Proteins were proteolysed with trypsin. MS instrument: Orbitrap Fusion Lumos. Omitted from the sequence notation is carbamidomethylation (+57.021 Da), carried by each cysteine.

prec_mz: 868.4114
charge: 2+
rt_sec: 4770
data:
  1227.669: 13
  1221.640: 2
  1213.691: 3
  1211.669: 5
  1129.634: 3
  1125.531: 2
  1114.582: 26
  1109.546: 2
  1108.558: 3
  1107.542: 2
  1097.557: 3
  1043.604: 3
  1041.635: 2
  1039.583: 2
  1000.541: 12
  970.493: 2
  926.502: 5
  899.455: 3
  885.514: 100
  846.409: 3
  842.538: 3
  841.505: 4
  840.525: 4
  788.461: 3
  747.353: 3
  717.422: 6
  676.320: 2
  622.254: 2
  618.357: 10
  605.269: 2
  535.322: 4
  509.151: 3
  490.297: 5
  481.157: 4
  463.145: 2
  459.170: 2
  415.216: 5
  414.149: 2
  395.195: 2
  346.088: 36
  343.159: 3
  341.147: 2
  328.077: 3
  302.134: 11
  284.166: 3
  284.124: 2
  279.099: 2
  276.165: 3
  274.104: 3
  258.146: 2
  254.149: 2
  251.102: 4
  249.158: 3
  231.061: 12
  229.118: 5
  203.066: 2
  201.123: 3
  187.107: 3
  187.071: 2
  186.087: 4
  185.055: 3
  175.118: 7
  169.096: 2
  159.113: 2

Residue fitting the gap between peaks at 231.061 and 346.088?
The residue mass of aspartate (D) is 115.027, which matches the gap of 115.027.

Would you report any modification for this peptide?
Negative.

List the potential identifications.
1) DDDYLNDPAVQTITR - near certain

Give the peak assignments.
175.118: y1
276.165: y2
490.297: y4
618.357: y5
717.422: y6
788.461: y7
885.514: y8
1000.541: y9
1114.582: y10
1227.669: y11
231.061: b2
346.088: b3
509.151: b4
1097.557: y10-NH3
328.077: b3-H2O
203.066: a2
481.157: a4
169.096: internal PA
251.102: internal DY-CO
279.099: internal DY
284.124: internal DPA
343.159: internal LND

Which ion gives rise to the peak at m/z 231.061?
Peak at m/z 231.061, assigned b2: the first 2 residues (DD), charge 1+.

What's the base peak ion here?
m/z 885.514 is y8: the last 8 residues (PAVQTITR), charge 1+.

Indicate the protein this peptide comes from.
Rab GDP dissociation inhibitor (g.27128, A0A1B6GUM8, Cuerna arida), residues 193 to 207.